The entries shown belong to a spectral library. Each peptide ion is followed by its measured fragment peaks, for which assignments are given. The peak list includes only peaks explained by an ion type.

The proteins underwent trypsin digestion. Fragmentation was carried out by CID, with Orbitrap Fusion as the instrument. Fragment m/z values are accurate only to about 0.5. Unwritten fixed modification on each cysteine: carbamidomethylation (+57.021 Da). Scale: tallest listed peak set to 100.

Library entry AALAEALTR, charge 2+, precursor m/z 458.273
175.18 8 y(1)
256.15 28 b(3)
276.20 27 y(2)
327.20 30 b(4)
387.41 100 y(7)++
389.23 26 y(3)
438.20 15 b(5)-H2O
449.24 32 precursor-H2O++
527.36 17 b(6)
589.36 73 y(5)
590.35 20 y(5) isotope
640.38 25 b(7)
641.36 7 b(7) isotope
660.39 66 y(6)
661.41 22 y(6) isotope
741.47 7 b(8)
773.49 31 y(7)
774.52 11 y(7) isotope
Confidence in the match: 0.99